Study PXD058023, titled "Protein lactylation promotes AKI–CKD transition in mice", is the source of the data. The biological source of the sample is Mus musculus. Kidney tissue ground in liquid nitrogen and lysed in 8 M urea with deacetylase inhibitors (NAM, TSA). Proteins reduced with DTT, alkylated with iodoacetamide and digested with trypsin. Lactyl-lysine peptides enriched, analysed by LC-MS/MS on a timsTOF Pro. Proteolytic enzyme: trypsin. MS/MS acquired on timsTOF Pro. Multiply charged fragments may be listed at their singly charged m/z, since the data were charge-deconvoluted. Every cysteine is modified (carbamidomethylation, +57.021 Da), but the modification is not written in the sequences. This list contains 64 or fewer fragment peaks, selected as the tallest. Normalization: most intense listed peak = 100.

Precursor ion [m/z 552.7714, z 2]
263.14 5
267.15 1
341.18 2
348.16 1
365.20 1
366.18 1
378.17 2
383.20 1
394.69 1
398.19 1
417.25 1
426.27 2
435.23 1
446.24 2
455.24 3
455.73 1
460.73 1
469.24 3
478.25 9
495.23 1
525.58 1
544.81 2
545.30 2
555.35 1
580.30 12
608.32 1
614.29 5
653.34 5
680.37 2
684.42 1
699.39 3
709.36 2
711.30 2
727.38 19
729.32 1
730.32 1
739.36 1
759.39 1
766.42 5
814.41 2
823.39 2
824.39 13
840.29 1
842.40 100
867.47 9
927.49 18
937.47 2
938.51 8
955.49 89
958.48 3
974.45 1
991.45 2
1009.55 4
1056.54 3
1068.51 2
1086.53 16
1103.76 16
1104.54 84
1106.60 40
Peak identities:
y2 263.14
y3 378.17
y5 739.36
y7 991.45
b3 366.18
b4 580.30
b5 727.38
b6 842.40
b7 955.49
b7^2 478.25
b5-H2O 709.36
b6-H2O 824.39
b7-H2O 937.47
b7-H2O^2 469.24
a6 814.41
a7 927.49
parent 1104.54
int. DHK(hib)F 614.29
Sequences that fit: {"LDHK(hib)FDLM": "90%"}
PTMs: hydroxyisobutyrylation on K4 | Chemical formula: C50H77N11O15S | Explained intensity: 70% | Bonds covered: 6 of 7 | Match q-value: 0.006 | Precursor neutral mass: 1103.528 Da | Specificity: one end was not made by the enzyme